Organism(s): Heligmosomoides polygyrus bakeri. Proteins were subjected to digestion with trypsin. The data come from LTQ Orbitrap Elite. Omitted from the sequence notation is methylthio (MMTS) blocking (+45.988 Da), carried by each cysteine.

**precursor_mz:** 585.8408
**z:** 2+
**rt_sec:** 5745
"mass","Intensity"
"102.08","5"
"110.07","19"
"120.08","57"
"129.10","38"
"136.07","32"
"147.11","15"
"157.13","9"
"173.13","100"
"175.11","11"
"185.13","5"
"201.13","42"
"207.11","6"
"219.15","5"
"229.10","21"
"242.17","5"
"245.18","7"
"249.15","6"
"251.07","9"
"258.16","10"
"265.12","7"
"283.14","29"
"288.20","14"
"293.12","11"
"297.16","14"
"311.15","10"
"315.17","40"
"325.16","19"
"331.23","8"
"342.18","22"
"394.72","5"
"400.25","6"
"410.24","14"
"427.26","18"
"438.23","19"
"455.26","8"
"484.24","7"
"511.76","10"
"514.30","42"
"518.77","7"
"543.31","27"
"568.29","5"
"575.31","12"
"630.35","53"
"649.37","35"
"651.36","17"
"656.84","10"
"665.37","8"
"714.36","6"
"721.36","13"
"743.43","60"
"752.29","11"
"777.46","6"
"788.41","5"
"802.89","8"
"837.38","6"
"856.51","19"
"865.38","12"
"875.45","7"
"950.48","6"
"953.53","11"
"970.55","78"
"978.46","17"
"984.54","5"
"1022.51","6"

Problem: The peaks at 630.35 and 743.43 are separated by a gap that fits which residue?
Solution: The residue mass of leucine or isoleucine (L/I) is 113.08, which matches the gap of 113.08.

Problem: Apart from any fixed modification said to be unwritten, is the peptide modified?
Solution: No, nothing to report.

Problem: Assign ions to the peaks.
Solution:
147.11,y1
331.23,y3
543.31,y5
630.35,y6
743.43,y7
856.51,y8
970.55,y9
201.13,b2
315.17,b3
129.10,y1-H2O
953.53,y9-NH3
297.16,b3-H2O
410.24,b4-H2O
173.13,a2

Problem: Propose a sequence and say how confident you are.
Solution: TVNLLSPDALK
Certainty: firm

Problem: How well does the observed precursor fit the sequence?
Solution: Theory gives m/z 585.8401; the error is then +1.2 ppm.